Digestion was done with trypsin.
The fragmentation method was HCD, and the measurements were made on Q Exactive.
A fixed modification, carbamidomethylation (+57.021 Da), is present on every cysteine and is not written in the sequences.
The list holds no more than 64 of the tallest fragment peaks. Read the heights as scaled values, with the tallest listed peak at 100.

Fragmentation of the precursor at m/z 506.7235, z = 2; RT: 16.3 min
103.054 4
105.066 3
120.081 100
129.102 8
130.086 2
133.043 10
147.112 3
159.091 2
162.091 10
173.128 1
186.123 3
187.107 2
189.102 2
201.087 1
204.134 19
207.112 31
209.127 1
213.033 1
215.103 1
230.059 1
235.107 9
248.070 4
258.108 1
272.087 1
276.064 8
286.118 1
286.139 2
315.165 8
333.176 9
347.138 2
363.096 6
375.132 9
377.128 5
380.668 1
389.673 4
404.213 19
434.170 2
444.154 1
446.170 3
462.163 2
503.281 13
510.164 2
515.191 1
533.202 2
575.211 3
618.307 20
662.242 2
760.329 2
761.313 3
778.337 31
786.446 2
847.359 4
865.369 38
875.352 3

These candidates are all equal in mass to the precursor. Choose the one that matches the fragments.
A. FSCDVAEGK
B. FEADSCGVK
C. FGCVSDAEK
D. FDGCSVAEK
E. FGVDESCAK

A: FSCDVAEGK. Counting the matched b and y ions gives 11 for A, 2 for B, 2 for C, 2 for D and 2 for E.

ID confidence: confident
What each peak is: 120.081: imm(F) | 129.102: y1-H2O+ | 130.086: y1-NH3+ | 133.043: imm(C(cam)) | 147.112: y1+ | 186.123: y2-H2O+ | 187.107: y2-NH3+ | 201.087: internal AE | 204.134: y2+ | 207.112: a2+ | 215.103: internal DV | 230.059: internal SC-H2O | 235.107: b2+ | 248.070: internal SC | 258.108: internal AEG | 276.064: internal CD | 286.139: internal DVA | 315.165: y3-H2O+ | 333.176: y3+ | 363.096: internal SCD | 375.132: internal CDV | 377.128: b3-H2O+ | 380.668: y7-H2O++ | 389.673: y7++ | 404.213: y4+ | 446.170: internal CDVA | 462.163: internal SCDV | 503.281: y5+ | 510.164: b4+ | 618.307: y6+ | 760.329: y7-H2O+ | 761.313: y7-NH3+ | 778.337: y7+ | 847.359: y8-H2O+ | 865.369: y8+